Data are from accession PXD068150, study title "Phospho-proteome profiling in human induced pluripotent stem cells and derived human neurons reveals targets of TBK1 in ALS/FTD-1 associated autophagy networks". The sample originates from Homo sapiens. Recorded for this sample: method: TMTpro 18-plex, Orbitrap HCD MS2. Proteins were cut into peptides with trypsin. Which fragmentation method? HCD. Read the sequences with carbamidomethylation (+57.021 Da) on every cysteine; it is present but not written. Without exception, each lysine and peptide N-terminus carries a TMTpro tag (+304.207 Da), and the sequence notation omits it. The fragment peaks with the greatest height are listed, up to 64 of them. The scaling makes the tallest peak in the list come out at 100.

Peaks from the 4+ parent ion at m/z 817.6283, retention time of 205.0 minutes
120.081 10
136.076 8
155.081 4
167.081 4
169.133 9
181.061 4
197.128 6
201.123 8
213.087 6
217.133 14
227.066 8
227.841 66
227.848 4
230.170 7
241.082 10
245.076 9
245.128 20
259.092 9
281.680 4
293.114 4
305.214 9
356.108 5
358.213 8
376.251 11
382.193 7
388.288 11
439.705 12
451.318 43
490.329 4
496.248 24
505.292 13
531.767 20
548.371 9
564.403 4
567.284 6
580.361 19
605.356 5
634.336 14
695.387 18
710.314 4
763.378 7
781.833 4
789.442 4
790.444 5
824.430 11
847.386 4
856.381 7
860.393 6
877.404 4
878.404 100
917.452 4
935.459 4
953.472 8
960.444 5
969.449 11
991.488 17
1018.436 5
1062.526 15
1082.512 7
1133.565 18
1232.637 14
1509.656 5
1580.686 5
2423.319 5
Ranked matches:
* AEEEDLAAVPFLAS(+79.97)DNEEEEDEK (99%)
Modified residues: phosphorylation on S14; Monoisotopic mass: 3266.4889 Da; Explained intensity: 64%; Bonds covered: 15 of 22; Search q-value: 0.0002; Protein: E3 ubiquitin-protein ligase HERC2 (HERC2, O95714); Protein positions: 2915-2937; Protein's organism: Homo sapiens
Labelled peaks: 120.081 is F immonium; 169.133 is VP-CO internal; 197.128 is VP internal; 217.133 is PF-CO internal; 227.066 is ED-H2O internal; 241.082 is EE-H2O internal; 245.076 is ED internal; 245.128 is PF internal; 259.092 is EE internal; 281.680 is y(2)-H2O++; 305.214 is tag ion; 358.213 is PFL internal; 376.251 is b(1); 451.318 is y(1); 505.292 is b(2); 580.361 is y(2); 634.336 is b(3); 695.387 is y(3); 763.378 is b(4); 824.430 is y(4); 847.386 is y(12)-H3PO4++; 860.393 is b(5)-H2O; 878.404 is b(5); 935.459 is y(5)-H2O; 953.472 is y(5); 969.449 is y(14)-H3PO4++; 991.488 is b(6); 1018.436 is y(14)++; 1062.526 is b(7); 1082.512 is y(6); 1133.565 is b(8); 1232.637 is b(9); 1509.656 is y(10)-H3PO4; 1580.686 is y(11)-H3PO4